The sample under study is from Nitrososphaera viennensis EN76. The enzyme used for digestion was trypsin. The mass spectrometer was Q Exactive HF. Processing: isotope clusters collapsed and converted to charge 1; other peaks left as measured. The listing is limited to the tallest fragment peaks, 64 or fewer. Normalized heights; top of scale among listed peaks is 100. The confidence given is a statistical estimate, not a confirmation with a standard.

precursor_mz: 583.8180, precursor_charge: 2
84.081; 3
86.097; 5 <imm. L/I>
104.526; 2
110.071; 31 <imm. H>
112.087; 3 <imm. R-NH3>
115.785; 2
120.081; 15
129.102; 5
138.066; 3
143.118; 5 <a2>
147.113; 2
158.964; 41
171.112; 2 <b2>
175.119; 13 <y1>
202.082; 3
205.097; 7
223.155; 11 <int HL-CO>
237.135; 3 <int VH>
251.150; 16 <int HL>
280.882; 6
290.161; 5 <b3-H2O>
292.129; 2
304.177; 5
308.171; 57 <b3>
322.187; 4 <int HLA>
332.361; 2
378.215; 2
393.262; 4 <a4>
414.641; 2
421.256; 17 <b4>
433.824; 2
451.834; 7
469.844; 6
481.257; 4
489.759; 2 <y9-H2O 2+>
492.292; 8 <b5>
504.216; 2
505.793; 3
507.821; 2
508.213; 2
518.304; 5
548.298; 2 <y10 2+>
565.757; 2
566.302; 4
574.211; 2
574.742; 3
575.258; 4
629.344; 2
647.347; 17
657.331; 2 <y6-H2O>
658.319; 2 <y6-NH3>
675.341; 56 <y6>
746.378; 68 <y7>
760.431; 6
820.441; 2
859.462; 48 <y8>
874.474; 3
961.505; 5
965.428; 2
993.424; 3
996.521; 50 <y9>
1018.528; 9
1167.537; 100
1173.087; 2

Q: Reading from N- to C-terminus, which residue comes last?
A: Arginine, symbol R.

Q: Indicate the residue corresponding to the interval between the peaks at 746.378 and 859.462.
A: Subtraction gives 113.084, which matches the residue mass of leucine or isoleucine (L/I) (113.084).

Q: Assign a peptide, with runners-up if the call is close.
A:
1. AVHLAPNTTSR - high, 99%

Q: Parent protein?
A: FeS cluster assembly protein SufB (sufB, A0A060HPK8), residues 332 to 342.

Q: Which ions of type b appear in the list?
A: b2, b3, b4 and b5.

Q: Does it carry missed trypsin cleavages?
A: Count: 0.

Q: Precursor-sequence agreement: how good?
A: m/z calculated: 583.8175. Resulting error: +0.9 ppm.